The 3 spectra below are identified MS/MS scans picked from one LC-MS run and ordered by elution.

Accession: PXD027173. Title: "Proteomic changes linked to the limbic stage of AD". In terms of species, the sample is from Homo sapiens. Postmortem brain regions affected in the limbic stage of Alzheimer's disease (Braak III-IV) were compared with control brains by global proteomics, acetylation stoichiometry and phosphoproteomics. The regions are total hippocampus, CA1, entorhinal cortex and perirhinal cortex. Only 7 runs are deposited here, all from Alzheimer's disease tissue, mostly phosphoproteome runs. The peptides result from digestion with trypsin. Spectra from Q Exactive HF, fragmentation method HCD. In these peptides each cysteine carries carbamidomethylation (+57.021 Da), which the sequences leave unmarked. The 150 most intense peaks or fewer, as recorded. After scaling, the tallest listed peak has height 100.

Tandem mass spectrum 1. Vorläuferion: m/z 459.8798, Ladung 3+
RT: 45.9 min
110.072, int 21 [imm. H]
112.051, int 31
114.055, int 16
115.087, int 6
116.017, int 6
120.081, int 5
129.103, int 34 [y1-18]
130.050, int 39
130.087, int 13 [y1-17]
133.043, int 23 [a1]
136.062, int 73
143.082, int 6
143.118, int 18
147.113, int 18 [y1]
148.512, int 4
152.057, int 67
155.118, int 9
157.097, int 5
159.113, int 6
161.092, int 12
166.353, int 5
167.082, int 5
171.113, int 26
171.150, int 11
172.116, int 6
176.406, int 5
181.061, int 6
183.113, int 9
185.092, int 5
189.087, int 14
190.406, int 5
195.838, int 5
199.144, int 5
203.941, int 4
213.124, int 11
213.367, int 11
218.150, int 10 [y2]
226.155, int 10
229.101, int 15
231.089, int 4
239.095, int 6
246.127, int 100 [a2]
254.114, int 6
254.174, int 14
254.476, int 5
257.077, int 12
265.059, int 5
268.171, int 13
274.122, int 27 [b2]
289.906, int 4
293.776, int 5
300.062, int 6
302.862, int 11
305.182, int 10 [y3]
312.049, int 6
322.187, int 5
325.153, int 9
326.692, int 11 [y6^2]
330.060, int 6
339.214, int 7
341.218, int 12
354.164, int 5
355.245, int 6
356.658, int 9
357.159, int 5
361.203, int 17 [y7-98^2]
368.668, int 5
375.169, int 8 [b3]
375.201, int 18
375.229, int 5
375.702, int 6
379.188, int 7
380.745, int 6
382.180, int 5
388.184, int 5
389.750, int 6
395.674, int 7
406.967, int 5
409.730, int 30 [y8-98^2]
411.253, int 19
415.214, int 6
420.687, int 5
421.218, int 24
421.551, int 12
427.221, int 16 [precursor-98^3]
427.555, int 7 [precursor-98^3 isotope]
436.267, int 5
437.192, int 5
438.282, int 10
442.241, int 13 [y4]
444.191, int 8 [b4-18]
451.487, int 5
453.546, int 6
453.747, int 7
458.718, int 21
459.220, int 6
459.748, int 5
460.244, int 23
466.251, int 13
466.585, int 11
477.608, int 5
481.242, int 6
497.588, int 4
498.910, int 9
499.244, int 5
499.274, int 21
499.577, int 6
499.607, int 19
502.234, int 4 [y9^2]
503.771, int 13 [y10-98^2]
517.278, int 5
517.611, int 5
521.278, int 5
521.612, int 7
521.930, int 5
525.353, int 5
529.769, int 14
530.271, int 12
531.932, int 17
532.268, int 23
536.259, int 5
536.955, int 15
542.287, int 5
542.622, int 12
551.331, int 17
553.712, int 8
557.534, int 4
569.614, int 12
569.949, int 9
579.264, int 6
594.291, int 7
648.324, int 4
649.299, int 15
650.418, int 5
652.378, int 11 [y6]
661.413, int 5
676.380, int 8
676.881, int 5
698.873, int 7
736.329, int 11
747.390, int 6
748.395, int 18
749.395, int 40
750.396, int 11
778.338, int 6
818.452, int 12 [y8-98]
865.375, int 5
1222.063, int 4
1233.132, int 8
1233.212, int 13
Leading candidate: CLTSPS(ph)PIHSAK, 0.98

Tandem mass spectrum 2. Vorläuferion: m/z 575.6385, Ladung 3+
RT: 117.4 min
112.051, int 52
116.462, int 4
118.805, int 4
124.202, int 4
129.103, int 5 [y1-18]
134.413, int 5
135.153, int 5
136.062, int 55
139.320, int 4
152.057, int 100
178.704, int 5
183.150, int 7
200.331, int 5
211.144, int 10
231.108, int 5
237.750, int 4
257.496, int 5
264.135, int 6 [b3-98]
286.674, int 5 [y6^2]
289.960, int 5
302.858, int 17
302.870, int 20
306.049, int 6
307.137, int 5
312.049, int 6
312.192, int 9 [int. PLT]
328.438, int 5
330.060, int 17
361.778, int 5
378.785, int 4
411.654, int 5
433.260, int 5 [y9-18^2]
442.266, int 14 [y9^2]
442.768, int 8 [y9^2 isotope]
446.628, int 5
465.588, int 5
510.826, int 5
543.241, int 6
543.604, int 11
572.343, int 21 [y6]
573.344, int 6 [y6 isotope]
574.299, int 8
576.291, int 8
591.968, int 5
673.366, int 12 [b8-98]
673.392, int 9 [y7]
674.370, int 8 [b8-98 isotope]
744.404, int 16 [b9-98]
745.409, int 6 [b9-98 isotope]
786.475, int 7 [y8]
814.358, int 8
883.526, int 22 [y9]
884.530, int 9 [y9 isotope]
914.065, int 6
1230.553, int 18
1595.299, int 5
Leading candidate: S(ph)PPAAPAVAPLTPASLGK, 0.90

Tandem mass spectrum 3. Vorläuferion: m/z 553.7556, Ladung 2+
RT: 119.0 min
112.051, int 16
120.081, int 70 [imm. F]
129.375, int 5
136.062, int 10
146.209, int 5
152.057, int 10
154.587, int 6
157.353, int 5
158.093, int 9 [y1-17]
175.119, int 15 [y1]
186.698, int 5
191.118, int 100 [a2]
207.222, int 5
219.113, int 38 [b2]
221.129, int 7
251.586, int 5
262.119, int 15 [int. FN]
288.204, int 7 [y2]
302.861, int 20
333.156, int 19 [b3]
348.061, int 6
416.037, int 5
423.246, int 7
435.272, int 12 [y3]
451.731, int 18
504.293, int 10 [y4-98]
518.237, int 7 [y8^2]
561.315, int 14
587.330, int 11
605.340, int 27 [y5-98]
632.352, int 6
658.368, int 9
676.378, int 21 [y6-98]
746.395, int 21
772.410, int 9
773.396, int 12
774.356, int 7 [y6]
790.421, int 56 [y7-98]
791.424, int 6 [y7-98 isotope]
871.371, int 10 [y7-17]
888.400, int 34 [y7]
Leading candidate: AFNATS(ph)FLR, 0.95; alternatively AFNAT(ph)SFLR, 0.05
The fragments leave the site open.